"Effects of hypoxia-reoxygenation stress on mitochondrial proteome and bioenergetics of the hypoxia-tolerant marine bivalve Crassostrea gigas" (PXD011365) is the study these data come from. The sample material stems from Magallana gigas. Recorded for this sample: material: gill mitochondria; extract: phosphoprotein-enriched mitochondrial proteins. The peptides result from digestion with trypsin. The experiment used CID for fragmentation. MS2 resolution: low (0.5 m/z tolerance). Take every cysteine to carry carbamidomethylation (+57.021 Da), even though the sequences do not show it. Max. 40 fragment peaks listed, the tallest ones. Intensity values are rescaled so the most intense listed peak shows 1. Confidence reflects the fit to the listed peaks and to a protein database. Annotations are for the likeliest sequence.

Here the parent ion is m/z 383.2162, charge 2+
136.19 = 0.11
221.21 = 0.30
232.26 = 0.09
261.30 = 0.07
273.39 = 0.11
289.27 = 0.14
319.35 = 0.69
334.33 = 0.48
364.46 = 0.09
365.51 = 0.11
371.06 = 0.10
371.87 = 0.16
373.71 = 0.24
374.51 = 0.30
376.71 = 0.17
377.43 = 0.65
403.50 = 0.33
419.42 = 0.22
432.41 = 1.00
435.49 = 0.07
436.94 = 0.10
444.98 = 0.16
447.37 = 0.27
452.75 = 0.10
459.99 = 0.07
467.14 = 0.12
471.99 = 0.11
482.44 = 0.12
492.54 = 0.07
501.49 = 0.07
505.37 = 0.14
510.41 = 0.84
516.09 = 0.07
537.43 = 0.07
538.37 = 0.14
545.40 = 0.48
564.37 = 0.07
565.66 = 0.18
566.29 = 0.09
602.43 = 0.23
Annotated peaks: b2+ 221.21 | y2+ 232.26 | y5++ 273.39 | y3+ 319.35 | b3+ 334.33 | precursor-H2O++ 374.51 | a4+ 419.42 | y4+ 432.41 | b4+ 447.37 | y5+ 545.40 | y6+ 602.43
Top hit: YGLISGR 0.50; else YGLLSGR 0.50
Measured neutral mass: 764.418 Da